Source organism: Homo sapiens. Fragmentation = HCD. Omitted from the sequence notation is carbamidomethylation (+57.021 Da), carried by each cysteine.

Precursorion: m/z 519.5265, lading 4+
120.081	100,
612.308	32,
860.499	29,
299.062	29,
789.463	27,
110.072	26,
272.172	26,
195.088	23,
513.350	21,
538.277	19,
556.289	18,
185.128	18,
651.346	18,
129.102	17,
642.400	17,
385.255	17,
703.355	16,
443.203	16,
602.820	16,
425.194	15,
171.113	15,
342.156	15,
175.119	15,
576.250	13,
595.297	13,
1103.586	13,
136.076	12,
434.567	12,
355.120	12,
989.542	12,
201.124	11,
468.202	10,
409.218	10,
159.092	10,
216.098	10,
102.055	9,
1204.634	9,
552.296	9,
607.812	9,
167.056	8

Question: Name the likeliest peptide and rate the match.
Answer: GHFTLFAPTNEAFEKLPR
P(correct): 0.99

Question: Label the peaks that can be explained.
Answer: immonium E at 102.055, immonium H at 110.072, immonium F at 120.081, y1 at 175.119, b2 at 195.088, int(TN) at 216.098, y2 at 272.172, b3 at 342.156, y3 at 385.255, b4-H2O at 425.194, y11+++ at 434.567, b4 at 443.203, y4 at 513.350, b5-H2O at 538.277, y9++ at 552.296, b5 at 556.289, y10++ at 602.820, y5 at 642.400, y11++ at 651.346, b6 at 703.355, y6 at 789.463, y7 at 860.499, y8 at 989.542, y9 at 1103.586, y10 at 1204.634